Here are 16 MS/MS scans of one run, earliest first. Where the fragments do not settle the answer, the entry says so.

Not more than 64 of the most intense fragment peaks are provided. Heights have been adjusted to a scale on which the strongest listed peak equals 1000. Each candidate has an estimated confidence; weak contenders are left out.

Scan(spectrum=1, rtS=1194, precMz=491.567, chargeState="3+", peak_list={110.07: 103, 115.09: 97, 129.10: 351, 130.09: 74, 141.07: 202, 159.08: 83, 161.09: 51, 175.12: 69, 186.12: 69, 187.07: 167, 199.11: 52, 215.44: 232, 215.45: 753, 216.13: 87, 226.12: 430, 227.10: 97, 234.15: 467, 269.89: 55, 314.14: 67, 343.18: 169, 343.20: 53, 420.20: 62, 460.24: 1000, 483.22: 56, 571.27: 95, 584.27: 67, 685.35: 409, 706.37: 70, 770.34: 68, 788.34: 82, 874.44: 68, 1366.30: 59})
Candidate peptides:
1. ADGKEEGTPQPESK - 0.90
Chemical formula: C60H97N17O26 | Share of listed intensity explained: 66% | Protein: AT-rich interactive domain-containing protein 1B (ARID1B, Q8NFD5) | Location: 1100-1113 | Measured neutral mass: 1471.679 Da
Fragment assignments: 129.10 [y1-H2O]; 130.09 [y1-NH3]; 159.08 [a2]; 186.12 [int. GK]; 187.07 [b2]; 199.11 [int. TP]; 216.13 [y2-H2O]; 226.12 [int. PQ]; 227.10 [int. PE]; 234.15 [y2]; 314.14 [int. PES]; 343.18 [y6 2+]; 460.24 [y4]; 483.22 [b5-H2O]; 571.27 [y5-NH3]; 685.35 [y6]; 770.34 [b8-H2O]; 788.34 [b8]

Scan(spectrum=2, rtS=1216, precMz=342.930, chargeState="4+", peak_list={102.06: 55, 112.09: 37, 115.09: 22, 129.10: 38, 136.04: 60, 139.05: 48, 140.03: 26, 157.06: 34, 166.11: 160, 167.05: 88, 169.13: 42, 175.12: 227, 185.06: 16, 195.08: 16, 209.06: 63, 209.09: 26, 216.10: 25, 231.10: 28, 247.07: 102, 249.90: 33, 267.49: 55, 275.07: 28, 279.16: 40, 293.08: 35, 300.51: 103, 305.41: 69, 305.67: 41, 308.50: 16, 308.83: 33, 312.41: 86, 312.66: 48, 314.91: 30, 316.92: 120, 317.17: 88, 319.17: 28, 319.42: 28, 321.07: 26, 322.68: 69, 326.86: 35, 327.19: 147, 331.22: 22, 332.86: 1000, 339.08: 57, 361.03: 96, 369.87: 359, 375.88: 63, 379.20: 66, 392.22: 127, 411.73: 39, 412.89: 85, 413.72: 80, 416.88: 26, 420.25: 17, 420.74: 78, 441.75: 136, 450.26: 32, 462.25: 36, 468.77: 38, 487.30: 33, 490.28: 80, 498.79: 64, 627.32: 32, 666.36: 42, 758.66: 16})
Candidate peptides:
1. NEEPVRSPERR - 0.99
Chemical formula: C55H93N21O20 | Share of listed intensity explained: 49% | Protein: SWI/SNF complex subunit SMARCC1 (SMARCC1, Q92922) | Location: 304-314 | Measured neutral mass: 1367.691 Da
Fragment assignments: 102.06 [imm(E)]; 112.09 [imm(R-NH3)]; 166.11 [y2 2+]; 175.12 [y1]; 216.10 [a2]; 249.90 [y8 4+]; 267.49 [y6 3+]; 279.16 [y4 2+]; 300.51 [y7 3+]; 322.68 [y5 2+]; 331.22 [y2]; 332.86 [y8 3+]; 375.88 [y9 3+]; 392.22 [y6-NH3 2+]; 441.75 [y7-NH3 2+]; 450.26 [y7 2+]; 490.28 [y8-NH3 2+]; 498.79 [y8 2+]; 627.32 [y5-NH3]; 666.36 [int. PVRSPE]

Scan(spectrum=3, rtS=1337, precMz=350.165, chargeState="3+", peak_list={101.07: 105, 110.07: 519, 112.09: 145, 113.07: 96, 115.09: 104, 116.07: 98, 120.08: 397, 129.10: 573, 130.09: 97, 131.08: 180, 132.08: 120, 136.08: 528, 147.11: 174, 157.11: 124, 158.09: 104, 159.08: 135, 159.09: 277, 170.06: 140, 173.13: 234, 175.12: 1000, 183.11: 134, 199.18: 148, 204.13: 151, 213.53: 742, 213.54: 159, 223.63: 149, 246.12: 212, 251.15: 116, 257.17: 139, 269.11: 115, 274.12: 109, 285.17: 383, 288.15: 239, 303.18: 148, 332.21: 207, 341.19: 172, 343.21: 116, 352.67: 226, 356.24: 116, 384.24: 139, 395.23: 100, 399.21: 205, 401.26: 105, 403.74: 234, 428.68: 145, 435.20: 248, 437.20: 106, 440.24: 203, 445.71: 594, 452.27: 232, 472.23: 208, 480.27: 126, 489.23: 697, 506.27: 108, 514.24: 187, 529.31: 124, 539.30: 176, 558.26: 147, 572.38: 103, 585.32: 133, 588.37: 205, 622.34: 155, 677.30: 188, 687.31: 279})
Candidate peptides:
1. ASWEERDR - 0.99
Chemical formula: C43H65N15O16 | Share of listed intensity explained: 32% | Protein: Small ribosomal subunit protein mS22 (MRPS22, P82650) | Location: 184-191 | Measured neutral mass: 1047.473 Da
Fragment assignments: 112.09 [imm(R-NH3)]; 131.08 [a2]; 157.11 [y1-H2O]; 158.09 [y1-NH3]; 159.08 [b2]; 159.09 [imm(W)]; 175.12 [y1]; 223.63 [y3 2+]; 288.15 [y4 2+]; 352.67 [y5 2+]; 428.68 [b7-H2O 2+]; 437.20 [y6-NH3 2+]; 445.71 [y6 2+]; 489.23 [y7 2+]; 558.26 [y4-NH3]; 687.31 [y5-NH3]

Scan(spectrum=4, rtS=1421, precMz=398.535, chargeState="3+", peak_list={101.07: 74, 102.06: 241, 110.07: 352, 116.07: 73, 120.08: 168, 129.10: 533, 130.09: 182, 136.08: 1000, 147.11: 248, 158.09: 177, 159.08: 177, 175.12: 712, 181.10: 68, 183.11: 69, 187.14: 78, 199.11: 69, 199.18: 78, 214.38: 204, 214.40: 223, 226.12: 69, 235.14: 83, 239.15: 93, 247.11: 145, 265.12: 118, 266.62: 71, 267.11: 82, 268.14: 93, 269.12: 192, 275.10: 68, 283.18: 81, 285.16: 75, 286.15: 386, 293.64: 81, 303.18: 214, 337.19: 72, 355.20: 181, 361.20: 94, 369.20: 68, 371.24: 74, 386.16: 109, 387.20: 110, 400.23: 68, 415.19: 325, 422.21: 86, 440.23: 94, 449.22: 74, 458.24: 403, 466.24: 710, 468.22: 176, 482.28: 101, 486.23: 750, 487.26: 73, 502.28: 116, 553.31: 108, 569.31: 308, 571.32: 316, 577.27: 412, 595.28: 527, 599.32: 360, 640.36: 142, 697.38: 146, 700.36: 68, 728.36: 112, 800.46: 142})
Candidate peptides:
1. EREALEYQR - 0.99
Chemical formula: C50H80N16O18 | Share of listed intensity explained: 58% | Measured neutral mass: 1192.583 Da
Fragment assignments: 101.07 [imm(Q)]; 102.06 [a1]; 136.08 [imm(Y)]; 158.09 [y1-NH3]; 175.12 [y1]; 268.14 [b2-H2O]; 269.12 [b2-NH3]; 286.15 [b2]; 303.18 [y2]; 387.20 [a3]; 415.19 [b3]; 449.22 [y3-NH3]; 458.24 [a4]; 466.24 [y3]; 468.22 [b4-H2O]; 486.23 [b4]; 571.32 [a5]; 577.27 [y4-H2O]; 595.28 [y4]; 599.32 [b5]; 700.36 [a6]; 728.36 [b6]

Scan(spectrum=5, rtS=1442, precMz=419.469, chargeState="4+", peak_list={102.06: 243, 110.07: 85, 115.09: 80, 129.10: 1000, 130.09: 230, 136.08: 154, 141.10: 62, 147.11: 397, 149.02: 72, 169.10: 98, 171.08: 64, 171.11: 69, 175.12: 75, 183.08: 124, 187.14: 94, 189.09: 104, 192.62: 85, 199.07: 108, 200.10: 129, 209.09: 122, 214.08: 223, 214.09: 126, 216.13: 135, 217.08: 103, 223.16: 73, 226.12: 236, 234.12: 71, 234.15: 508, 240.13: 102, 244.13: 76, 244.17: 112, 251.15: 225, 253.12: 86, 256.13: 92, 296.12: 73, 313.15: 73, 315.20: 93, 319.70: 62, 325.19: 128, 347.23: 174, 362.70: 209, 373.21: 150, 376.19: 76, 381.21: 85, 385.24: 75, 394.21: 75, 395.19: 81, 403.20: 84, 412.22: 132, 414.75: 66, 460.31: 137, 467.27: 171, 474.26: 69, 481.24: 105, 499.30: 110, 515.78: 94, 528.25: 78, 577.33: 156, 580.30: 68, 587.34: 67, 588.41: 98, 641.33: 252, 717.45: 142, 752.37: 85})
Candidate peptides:
1. DKPASENSEEKLISK - 0.99
Chemical formula: C70H119N19O28 | Share of listed intensity explained: 48% | Protein: AT-rich interactive domain-containing protein 1A (ARID1A, O14497) | Location: 1794-1808 | Measured neutral mass: 1673.847 Da
Fragment assignments: 102.06 [imm(E)]; 129.10 [y1-H2O]; 130.09 [y1-NH3]; 147.11 [y1]; 216.13 [a2]; 226.12 [b2-H2O]; 234.15 [y2]; 244.13 [b2]; 256.13 [int. PAS]; 347.23 [y3]; 394.21 [b4-H2O]; 395.19 [b4-NH3]; 412.22 [b4]; 414.75 [y7-H2O 2+]; 460.31 [y4]; 467.27 [y8 2+]; 481.24 [b13 3+]; 515.78 [y9-NH3 2+]; 580.30 [y10-NH3 2+]; 588.41 [y5]; 717.45 [y6]

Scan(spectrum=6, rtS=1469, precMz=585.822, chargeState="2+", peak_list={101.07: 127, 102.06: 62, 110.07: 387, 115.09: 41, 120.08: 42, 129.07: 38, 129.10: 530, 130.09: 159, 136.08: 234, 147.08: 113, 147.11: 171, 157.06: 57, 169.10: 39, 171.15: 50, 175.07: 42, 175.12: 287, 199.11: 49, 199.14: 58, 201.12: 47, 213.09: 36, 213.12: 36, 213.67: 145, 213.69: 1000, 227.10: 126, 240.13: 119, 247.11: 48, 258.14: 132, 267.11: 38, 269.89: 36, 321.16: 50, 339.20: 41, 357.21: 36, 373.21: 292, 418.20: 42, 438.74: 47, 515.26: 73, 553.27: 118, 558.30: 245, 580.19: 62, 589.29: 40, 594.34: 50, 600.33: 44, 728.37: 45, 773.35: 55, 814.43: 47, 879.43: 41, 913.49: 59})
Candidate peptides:
1. KEVEAQLPEK - 0.90
Chemical formula: C51H87N13O18 | Share of listed intensity explained: 31% | Measured neutral mass: 1169.629 Da
Fragment assignments: 101.07 [imm(Q)]; 102.06 [imm(E)]; 129.10 [y1-H2O]; 130.09 [y1-NH3]; 147.11 [y1]; 240.13 [b2-H2O]; 258.14 [b2]; 339.20 [b3-H2O]; 357.21 [b3]; 373.21 [y3]; 814.43 [y7]; 913.49 [y8]

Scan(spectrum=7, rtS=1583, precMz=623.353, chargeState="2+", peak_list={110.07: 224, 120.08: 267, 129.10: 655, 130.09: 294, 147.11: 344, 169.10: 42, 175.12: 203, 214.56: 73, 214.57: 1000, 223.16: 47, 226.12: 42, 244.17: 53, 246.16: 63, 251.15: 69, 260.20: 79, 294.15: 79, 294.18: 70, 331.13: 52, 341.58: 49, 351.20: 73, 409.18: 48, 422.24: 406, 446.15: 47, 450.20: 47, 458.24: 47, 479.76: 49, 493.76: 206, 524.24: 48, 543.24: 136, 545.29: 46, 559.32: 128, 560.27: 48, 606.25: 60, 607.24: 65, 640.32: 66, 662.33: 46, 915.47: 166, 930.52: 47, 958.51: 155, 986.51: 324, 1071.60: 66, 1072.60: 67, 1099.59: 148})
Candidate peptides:
1. KRMEIQEAIK - 0.90
Chemical formula: C53H96N16O16S | Share of listed intensity explained: 42% | Measured neutral mass: 1244.691 Da
Fragment assignments: 129.10 [y1-H2O]; 130.09 [y1-NH3]; 147.11 [y1]; 260.20 [y2]; 458.24 [b7 2+]; 493.76 [b8 2+]; 545.29 [b4]; 915.47 [b7]; 958.51 [a8]; 986.51 [b8]; 1071.60 [a9]; 1072.60 [a9 13C]; 1099.59 [b9]

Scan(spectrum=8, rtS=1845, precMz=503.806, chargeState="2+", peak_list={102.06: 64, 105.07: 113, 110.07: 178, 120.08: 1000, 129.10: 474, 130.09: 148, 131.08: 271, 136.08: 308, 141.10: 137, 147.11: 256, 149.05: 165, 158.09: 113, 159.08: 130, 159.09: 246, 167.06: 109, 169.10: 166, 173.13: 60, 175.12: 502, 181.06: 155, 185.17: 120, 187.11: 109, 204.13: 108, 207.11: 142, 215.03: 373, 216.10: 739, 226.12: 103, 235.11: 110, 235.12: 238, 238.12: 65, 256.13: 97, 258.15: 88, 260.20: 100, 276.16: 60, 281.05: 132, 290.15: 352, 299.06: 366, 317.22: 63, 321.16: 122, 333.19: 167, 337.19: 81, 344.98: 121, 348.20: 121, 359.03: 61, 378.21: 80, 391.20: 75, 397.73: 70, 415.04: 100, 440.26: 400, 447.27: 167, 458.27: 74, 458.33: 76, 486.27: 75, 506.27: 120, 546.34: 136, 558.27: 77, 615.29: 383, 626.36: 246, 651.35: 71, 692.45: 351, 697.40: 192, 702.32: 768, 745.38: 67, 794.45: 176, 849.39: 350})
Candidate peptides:
1. SQVPHIVVK - 0.90
Chemical formula: C46H79N13O12 | Share of listed intensity explained: 18% | Protein: Mediator of RNA polymerase II transcription subunit 17 (MED17, Q9NVC6) | Location: 320-328 | Measured neutral mass: 1005.597 Da
Fragment assignments: 110.07 [imm(H)]; 129.10 [y1-H2O]; 130.09 [y1-NH3]; 147.11 [y1]; 216.10 [b2]; 458.33 [y4]; 692.45 [y6]

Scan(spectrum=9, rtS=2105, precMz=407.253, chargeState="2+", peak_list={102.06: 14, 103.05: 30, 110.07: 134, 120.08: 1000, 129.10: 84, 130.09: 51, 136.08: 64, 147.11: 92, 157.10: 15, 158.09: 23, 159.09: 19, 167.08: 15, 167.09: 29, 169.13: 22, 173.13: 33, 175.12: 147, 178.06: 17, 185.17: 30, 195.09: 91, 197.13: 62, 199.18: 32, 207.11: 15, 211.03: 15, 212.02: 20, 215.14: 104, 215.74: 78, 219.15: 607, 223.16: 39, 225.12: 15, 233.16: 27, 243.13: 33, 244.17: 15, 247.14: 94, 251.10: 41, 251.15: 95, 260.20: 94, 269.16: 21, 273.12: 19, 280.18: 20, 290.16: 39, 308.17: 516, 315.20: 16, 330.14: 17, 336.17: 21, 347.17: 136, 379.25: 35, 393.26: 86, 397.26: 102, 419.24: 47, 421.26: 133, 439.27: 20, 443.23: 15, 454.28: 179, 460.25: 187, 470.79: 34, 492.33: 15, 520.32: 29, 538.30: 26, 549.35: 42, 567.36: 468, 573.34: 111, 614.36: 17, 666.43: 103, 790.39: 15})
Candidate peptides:
1. FVIGHLK - 0.99
Chemical formula: C40H64N10O8 | Share of listed intensity explained: 68% | Measured neutral mass: 812.491 Da
Fragment assignments: 110.07 [imm(H)]; 120.08 [imm(F)]; 129.10 [y1-H2O]; 130.09 [y1-NH3]; 147.11 [y1]; 167.09 [int. GH-CO]; 195.09 [int. GH]; 219.15 [a2]; 223.16 [int. HL-CO]; 247.14 [b2]; 251.15 [int. HL]; 260.20 [y2]; 308.17 [int. IGH]; 379.25 [y3-H2O]; 397.26 [y3]; 421.26 [int. IGHL]; 454.28 [y4]; 567.36 [y5]; 666.43 [y6]

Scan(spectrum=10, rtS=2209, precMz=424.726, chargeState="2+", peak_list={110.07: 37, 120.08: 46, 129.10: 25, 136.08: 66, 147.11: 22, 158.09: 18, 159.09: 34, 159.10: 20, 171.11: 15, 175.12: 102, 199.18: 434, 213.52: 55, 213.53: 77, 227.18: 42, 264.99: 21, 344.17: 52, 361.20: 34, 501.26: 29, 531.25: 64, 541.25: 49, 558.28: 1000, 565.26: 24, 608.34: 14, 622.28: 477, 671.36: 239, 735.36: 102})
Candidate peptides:
1. IIGGM[+15.9949]WR - 0.99
Chemical formula: C38H61N11O9S | Share of listed intensity explained: 84% | Measured neutral mass: 847.437 Da
Fragment assignments: 158.09 [y1-NH3]; 159.09 [imm(W)]; 171.11 [int. IG]; 175.12 [y1]; 199.18 [a2]; 227.18 [b2]; 344.17 [y2-NH3]; 361.20 [y2]; 501.26 [y4-CH4SO]; 558.28 [y5-CH4SO]; 565.26 [y4]; 622.28 [y5]; 671.36 [y6-CH4SO]; 735.36 [y6]

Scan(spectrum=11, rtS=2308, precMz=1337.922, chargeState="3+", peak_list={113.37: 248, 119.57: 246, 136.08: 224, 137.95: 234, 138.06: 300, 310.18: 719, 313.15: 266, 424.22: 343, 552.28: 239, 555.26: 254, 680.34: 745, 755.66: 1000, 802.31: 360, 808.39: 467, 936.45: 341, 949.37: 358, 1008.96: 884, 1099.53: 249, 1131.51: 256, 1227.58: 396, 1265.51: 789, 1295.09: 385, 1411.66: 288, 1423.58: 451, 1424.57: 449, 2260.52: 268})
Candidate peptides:
1. HDSYGNQFSTQGTPSGSPFPSQQTTM[+15.9949]YQQQQQNYK - 0.90
Chemical formula: C171H247N49O62S | Share of listed intensity explained: 67% | Protein: AT-rich interactive domain-containing protein 1A (ARID1A, O14497) | Location: 1336-1370 | Measured neutral mass: 4010.744 Da
Fragment assignments: 136.08 [imm(Y)]; 310.18 [y2]; 313.15 [int. PSQ]; 424.22 [y3]; 552.28 [y4]; 680.34 [y5]; 802.31 [b7]; 808.39 [y6]; 936.45 [y7]; 949.37 [b8]; 1008.96 [y16 2+]; 1227.58 [y9]; 1265.51 [b11]; 1295.09 [y22 2+]; 1411.66 [y11-CH4SO]; 1423.58 [b13]

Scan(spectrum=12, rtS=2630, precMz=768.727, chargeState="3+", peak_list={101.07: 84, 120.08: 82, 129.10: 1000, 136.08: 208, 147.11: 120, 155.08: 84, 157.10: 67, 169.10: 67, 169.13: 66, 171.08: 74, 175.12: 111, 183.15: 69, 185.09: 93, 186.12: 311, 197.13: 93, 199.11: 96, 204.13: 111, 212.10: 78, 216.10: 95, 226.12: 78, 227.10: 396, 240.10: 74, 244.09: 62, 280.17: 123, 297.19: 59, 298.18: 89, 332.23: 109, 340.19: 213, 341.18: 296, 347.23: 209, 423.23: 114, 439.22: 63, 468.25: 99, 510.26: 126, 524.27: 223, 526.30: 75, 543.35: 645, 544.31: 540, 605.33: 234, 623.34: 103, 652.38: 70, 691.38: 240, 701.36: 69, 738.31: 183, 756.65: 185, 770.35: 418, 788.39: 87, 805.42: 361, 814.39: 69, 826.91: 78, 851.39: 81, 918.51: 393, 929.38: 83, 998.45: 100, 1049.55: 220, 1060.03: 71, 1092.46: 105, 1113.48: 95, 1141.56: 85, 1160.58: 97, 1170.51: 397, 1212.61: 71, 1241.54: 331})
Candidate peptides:
1. GKPELQTSASQQMLNFPDKGK - 0.90
Chemical formula: C99H162N28O33S | Share of listed intensity explained: 43% | Protein: Isoform 2 of SWI/SNF complex subunit SMARCC2 (SMARCC2, Q8TAQ2-2) | Location: 577-597 | Measured neutral mass: 2303.159 Da
Fragment assignments: 101.07 [imm(Q)]; 120.08 [imm(F)]; 129.10 [y1-H2O]; 147.11 [y1]; 169.10 [b2-NH3]; 186.12 [b2]; 204.13 [y2]; 332.23 [y3]; 340.19 [int. PEL]; 341.18 [int. PDK]; 468.25 [int. PELQ]; 526.30 [y5-H2O]; 544.31 [y5]; 691.38 [y6]; 788.39 [y7-NH3]; 805.42 [y7]; 918.51 [y8]; 1049.55 [y9]; 1060.03 [y19 2+]; 1160.58 [y10-NH3]

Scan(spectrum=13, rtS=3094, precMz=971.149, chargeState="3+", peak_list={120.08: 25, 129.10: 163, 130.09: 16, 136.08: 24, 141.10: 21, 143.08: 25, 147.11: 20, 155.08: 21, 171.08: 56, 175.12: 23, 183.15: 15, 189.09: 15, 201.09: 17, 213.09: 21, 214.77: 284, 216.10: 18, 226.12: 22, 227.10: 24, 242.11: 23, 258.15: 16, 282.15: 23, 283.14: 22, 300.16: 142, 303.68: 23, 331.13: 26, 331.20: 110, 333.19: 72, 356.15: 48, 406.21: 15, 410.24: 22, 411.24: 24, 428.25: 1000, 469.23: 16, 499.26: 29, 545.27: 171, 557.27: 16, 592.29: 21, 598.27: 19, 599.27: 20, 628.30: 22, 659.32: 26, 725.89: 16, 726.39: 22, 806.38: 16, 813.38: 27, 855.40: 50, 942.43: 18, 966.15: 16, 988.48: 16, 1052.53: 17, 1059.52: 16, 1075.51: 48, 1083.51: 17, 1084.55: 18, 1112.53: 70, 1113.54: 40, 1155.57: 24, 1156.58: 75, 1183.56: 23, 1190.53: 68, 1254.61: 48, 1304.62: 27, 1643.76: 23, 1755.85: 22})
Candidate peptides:
1. VDRQPSGDSGLAAETSAISQDLEGVPPSK - 0.90
Chemical formula: C121H199N35O48 | Share of listed intensity explained: 62% | Protein: B-cell CLL/lymphoma 7 protein family member A (BCL7A, Q4VC05) | Location: 168-196 | Measured neutral mass: 2910.425 Da
Fragment assignments: 129.10 [y1-H2O]; 130.09 [y1-NH3]; 143.08 [int. AA]; 147.11 [y1]; 171.08 [int. TS-H2O]; 189.09 [int. TS]; 201.09 [int. AE]; 216.10 [int. SQ]; 226.12 [int. QP]; 242.11 [int. PSG]; 258.15 [int. SGL]; 282.15 [int. PPS]; 300.16 [int. LEG]; 331.13 [int. SQD]; 331.20 [y3]; 410.24 [y4-H2O]; 428.25 [y4]; 499.26 [b4]; 592.29 [b12 2+]; 813.38 [b17-NH3 2+]; 855.40 [b8]; 942.43 [b9]; 1052.53 [y10-NH3]; 1112.53 [b11]; 1155.57 [a12]; 1156.58 [y11]; 1183.56 [b12]; 1254.61 [b13]; 1755.85 [b18]
Another precursor seems to contribute: VKPEELESFC[+57.0215]EGGM[+15.9949]LDSDTLNPDWK (3+), giving 333.19 [y2]; 545.27 [y4]; 659.32 [y5]; 988.48 [y8]; 1075.51 [y9]; 1190.53 [y10]

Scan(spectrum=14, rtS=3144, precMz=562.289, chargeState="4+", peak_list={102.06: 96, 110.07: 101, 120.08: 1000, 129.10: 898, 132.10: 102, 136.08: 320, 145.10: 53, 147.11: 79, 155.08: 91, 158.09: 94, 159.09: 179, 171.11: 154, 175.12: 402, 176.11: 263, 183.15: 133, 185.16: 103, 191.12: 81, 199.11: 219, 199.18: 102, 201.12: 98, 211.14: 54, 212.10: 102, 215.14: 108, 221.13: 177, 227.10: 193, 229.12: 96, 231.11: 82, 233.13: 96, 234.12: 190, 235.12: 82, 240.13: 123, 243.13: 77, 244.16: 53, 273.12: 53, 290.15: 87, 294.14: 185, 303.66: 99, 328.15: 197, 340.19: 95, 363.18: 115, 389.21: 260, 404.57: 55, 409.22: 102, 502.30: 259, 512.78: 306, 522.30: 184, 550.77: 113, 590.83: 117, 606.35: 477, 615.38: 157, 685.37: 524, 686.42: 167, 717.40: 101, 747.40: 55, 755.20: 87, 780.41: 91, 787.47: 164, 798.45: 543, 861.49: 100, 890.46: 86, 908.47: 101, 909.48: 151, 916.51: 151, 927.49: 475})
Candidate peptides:
1. FTAFKEEYEGKETALLVDR - 0.99
Chemical formula: C102H156N24O33 | Share of listed intensity explained: 30% | Protein: Cleavage stimulation factor subunit 3 (CSTF3, Q12996) | Location: 509-527 | Measured neutral mass: 2245.127 Da
Fragment assignments: 102.06 [imm(E)]; 120.08 [imm(F)]; 136.08 [imm(Y)]; 158.09 [y1-NH3]; 175.12 [y1]; 221.13 [a2]; 231.11 [b2-H2O]; 273.12 [y2-NH3]; 290.15 [y2]; 389.21 [y3]; 502.30 [y4]; 615.38 [y5]; 686.42 [y6]; 787.47 [y7]; 890.46 [y15 2+]; 916.51 [y8]

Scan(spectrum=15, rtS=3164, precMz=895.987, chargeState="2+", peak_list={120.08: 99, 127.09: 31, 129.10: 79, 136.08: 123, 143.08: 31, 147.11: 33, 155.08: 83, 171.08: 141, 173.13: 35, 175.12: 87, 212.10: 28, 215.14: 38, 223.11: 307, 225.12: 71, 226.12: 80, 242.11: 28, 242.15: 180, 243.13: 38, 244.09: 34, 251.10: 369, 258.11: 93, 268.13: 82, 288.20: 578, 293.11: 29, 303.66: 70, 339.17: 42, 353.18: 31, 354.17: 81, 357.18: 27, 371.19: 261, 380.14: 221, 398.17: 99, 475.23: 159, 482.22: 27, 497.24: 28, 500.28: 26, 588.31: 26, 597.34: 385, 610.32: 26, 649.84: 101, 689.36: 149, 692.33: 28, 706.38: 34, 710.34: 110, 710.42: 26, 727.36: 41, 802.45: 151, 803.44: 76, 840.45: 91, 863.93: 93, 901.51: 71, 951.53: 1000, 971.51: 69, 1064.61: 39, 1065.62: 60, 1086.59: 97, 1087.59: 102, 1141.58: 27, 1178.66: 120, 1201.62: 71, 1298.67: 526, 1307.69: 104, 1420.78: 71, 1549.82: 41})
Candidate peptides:
1. IQELENLPGSLPPDLR - 0.99
Chemical formula: C79H131N21O26 | Share of listed intensity explained: 50% | Measured neutral mass: 1789.959 Da
Fragment assignments: 127.09 [int. PG-CO]; 155.08 [int. PG]; 175.12 [y1]; 215.14 [int. EL-CO]; 225.12 [b2-NH3]; 242.11 [int. PGS]; 242.15 [b2]; 243.13 [int. EL]; 244.09 [int. EN]; 258.11 [int. QE]; 288.20 [y2]; 339.17 [int. LEN-H2O]; 353.18 [b3-H2O]; 354.17 [b3-NH3]; 357.18 [int. LEN]; 371.19 [b3]; 500.28 [y4]; 597.34 [y5]; 710.34 [b6-NH3]; 710.42 [y6]; 727.36 [b6]; 840.45 [b7]; 951.53 [y9]; 1064.61 [y10]; 1178.66 [y11]; 1307.69 [y12]; 1420.78 [y13]; 1549.82 [y14]

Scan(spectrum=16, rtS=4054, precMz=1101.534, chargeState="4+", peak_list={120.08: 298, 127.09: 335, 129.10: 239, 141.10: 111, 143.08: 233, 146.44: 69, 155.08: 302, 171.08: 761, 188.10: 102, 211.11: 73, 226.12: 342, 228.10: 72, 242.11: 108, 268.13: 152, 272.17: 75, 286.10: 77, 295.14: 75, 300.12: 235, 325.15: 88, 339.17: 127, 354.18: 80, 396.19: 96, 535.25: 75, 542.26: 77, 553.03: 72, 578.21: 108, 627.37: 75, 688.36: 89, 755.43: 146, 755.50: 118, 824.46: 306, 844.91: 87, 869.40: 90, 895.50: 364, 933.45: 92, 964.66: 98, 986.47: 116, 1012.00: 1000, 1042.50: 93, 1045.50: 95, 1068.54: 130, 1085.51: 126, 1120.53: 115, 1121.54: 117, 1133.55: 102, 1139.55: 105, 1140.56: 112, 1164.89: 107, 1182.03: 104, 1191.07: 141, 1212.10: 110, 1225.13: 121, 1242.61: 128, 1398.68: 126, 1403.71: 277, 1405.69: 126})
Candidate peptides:
1. DKQVLLHWGYYPDSYDTWIPASEIEASVEDAPTPEKPR - 0.60
Measured neutral mass: 4402.107 Da
Fragment assignments: 226.12 [b2-H2O]; 272.17 [y2]; 300.12 [int. PDS]; 354.18 [b3-H2O]; 578.21 [int. PDSYD]; 824.46 [y7]; 895.50 [y8]; 933.45 [b15 2+]; 1012.00 [y19 2+]; 1068.54 [y20 2+]; 1191.07 [b19 2+]; 1212.10 [y22 2+]; 1403.71 [b11]

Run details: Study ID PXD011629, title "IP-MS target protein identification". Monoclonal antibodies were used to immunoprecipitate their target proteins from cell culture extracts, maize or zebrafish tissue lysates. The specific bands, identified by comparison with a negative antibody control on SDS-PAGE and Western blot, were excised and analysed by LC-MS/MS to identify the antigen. Antibody cross-linked to CNBr-activated Sepharose 4B, pull-down from membrane or nuclear extracts; target band excised from Coomassie-stained SDS-PAGE, in-gel digested; LC-MS/MS on Q Exactive or LTQ Orbitrap Velos. Sample details: material: SDS-PAGE gel band of immunoprecipitate; treatment: immunoprecipitation with monoclonal antibody; extract: antibody pull-down, in-gel digest. Digestion of the proteins employed trypsin. These are HCD spectra.